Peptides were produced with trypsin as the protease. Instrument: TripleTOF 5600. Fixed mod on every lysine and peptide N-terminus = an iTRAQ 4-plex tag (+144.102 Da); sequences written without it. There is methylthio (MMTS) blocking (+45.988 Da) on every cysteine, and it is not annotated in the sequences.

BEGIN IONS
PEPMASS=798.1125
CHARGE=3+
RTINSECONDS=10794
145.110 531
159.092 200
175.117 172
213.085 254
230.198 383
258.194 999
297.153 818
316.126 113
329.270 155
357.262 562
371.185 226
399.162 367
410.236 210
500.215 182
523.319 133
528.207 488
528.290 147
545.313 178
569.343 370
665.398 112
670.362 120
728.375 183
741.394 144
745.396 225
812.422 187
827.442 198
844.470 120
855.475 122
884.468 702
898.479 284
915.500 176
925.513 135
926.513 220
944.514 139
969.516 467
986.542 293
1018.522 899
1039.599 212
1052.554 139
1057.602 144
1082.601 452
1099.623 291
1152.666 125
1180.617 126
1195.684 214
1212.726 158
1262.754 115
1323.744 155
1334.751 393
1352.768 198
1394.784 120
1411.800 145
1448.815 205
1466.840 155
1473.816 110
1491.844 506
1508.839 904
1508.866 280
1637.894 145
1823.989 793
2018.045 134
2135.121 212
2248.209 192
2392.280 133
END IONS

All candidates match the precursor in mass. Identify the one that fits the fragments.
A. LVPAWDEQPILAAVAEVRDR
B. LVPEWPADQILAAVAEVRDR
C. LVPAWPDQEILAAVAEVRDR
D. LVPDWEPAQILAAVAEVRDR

D; LVPDWEPAQILAAVAEVRDR. Matched b and y ions by option: 13 for A, 14 for B, 13 for C and 20 for D.

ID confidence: near certain, 99%
Matched peaks:
y1 175.117
y4 545.313
y6 745.396
y7 844.470
y8 915.500
y9 986.542
y10 1099.623
y11 1212.726
y13 1411.800
y14 1508.866
y15 1637.894
y16 1823.989
y18 2+ 1018.522
y19 2135.121
b1 258.194
b2 357.262
b4 569.343
b6 884.468
b8 1052.554
b9 1180.617
y4-NH3 528.290
y6-NH3 728.375
y7-NH3 827.442
y8-NH3 898.479
y9-NH3 969.516
y10-NH3 1082.601
y11-NH3 1195.684
y12-NH3 1323.744
y13-NH3 1394.784
y14-NH3 1491.844
y18-H2O 2018.045
a1 230.198
a2 329.270
internal PD 213.085
internal PDWE 528.207
immonium W 159.092
intact tag 145.110